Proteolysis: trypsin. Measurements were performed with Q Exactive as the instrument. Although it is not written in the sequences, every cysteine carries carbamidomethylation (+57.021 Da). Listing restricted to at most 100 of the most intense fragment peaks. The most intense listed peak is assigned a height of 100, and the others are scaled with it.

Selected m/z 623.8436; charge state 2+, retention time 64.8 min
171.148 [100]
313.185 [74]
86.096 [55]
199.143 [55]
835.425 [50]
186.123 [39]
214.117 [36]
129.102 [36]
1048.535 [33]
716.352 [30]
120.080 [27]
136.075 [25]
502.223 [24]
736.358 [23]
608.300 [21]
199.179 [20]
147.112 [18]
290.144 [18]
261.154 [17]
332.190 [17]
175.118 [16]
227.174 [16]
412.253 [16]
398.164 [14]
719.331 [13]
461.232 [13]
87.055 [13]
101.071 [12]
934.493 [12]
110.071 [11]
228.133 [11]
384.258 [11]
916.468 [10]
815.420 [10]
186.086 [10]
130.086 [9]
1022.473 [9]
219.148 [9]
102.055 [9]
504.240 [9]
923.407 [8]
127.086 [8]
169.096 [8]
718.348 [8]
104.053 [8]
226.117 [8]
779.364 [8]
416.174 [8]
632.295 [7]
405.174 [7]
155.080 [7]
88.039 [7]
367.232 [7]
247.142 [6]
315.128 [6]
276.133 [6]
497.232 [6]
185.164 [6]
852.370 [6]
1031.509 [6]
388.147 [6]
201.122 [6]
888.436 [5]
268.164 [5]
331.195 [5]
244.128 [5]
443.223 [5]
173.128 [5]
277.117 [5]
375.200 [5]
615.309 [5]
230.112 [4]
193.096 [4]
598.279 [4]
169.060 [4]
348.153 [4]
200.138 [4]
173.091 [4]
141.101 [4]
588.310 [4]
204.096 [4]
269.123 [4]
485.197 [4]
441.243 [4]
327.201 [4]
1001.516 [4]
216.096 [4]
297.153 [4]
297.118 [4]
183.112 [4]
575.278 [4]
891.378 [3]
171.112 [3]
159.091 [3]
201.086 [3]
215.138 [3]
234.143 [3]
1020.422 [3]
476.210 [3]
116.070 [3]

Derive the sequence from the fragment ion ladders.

Neutral precursor mass: 1245.673 Da, from m/z 623.8436 at charge 2+.

y series from the C-terminal end, starting value H2O + H+ (19.018):
y1 147.112: +128.094 = K
y2 261.154: +114.042 = N
y3 332.190: +71.036 = A
y4 461.232: +129.042 = E
y5 608.300: +147.068 = F
y6 736.358: +128.058 = Q
y7 835.425: +99.067 = V
y8 934.493: +99.068 = V
y9 1048.535: +114.042 = N
Last y ion to MH+: 198.14 = maybe V + V

In the b series, reading runs from the N-terminus and begins at a proton (1.007):
b2 199.143: +198.136 = maybe V + V
b3 313.185: +114.042 = N
b4 412.253: +99.068 = V

Sequence with mass gaps: <198.136>NVVQFEANK.

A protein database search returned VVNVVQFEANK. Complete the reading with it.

198.136 = VV (calculated 198.137)
The peptide's calculated mass is 1245.672 Da.

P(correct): 99%
Fragment ions: a2 at 171.148 | b3 at 313.185 | b2 at 199.143 | y7 at 835.425 | int VN-CO at 186.123 | int VN at 214.117 | y1-H2O at 129.102 | y9 at 1048.535 | imm F at 120.080 | y6 at 736.358 | y5 at 608.300 | y1 at 147.112 | y2 at 261.154 | y3 at 332.190 | b4 at 412.253 | y6-NH3 at 719.331 | y4 at 461.232 | imm N at 87.055 | imm Q at 101.071 | y8 at 934.493 | int VQ at 228.133 | a4 at 384.258 | int AN at 186.086 | y1-NH3 at 130.086 | imm E at 102.055 | int VQFE at 504.240 | y6-H2O at 718.348 | int QFE at 405.174 | int EAN at 315.128 | int QF at 276.133 | y9-NH3 at 1031.509 | y2-NH3 at 244.128 | y4-H2O at 443.223 | int FE at 277.117 | int VQF at 375.200 | int FEA at 348.153 | int VQ-CO at 200.138 | int EA-CO at 173.091 | int NVVQ at 441.243 | int VVQ at 327.201 | int EAN-H2O at 297.118 | int EA at 201.086 | int QFEA at 476.210